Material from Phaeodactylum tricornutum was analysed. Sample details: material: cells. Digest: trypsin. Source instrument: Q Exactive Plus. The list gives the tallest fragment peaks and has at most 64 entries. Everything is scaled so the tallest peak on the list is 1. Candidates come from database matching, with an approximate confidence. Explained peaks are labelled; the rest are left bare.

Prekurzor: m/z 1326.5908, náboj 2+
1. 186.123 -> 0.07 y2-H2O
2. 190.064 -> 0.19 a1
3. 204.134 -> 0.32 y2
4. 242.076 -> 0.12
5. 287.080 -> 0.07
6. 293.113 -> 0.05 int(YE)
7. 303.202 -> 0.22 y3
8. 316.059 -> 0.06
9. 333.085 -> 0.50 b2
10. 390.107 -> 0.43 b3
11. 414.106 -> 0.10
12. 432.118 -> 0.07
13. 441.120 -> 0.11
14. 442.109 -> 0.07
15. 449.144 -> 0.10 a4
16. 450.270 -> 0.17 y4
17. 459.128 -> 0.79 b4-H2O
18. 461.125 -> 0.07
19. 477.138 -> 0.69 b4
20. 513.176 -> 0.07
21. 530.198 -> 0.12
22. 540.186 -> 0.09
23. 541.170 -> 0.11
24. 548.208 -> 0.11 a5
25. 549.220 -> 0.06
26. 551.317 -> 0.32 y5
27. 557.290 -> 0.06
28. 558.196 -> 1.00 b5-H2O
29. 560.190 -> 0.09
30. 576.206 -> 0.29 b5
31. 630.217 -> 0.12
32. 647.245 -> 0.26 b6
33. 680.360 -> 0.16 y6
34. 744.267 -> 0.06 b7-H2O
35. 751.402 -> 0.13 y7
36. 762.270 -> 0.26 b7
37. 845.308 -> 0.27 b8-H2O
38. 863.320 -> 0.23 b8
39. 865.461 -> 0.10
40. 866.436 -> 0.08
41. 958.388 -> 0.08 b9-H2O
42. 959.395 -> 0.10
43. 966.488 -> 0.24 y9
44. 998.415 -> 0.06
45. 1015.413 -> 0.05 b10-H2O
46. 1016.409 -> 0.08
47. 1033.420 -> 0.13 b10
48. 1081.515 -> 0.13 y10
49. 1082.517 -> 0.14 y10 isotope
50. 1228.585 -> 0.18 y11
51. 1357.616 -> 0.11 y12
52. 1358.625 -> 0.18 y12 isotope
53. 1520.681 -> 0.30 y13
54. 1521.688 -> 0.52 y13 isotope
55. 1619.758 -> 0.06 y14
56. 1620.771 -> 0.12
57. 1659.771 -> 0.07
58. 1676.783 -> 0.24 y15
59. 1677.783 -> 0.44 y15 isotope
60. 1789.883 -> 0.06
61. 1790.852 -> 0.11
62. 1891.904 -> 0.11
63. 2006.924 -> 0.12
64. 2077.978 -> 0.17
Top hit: (cam)-C(cam)DGSVADTLGVYEFDTNAETFVGK
How sure: likely, 75%